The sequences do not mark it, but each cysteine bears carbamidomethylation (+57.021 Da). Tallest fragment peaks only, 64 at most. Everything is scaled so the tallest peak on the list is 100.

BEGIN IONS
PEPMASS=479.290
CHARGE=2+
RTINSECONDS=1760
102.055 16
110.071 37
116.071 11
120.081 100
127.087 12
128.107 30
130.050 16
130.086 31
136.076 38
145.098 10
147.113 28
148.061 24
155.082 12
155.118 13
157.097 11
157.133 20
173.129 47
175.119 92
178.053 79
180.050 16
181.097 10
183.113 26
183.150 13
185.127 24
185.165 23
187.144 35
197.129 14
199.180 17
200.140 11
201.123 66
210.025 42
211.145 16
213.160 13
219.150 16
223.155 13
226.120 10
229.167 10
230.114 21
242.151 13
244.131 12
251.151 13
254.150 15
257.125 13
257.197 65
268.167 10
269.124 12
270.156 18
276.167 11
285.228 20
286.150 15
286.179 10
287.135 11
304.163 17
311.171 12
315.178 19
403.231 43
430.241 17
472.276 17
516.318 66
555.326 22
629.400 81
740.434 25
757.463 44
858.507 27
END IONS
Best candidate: VTQLLVER
How sure: 99%
Alternatives: none in contention
PTMs: none; Chemical formula: C42H76N12O13; Calculated monoisotopic mass: 956.5655 Da; Explained intensity: 36%; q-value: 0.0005; From protein: AP-3 complex subunit delta-1 (Ap3d1, O54774); Order taken from the database: none
Annotated peaks: {"y(1)": 175.12, "y(5)": 629.40, "b(2)": 201.12, "y(4)": 516.32, "a(2)": 173.13, "y(6)": 757.46, "y(3)": 403.23, "y(7)": 858.51, "b(2)-H2O": 183.11, "y(6)-NH3": 740.43, "y(2)": 304.16, "imm E": 102.06, "y(2)-H2O": 286.15, "b(3)-H2O": 311.17, "y(2)-NH3": 287.14}

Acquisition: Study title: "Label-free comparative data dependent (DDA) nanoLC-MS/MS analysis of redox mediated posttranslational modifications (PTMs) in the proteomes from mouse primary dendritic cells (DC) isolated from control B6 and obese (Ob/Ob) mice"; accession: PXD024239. The sample derives from Mus musculus. Proteins were digested with trypsin. Acquired on Q Exactive HF.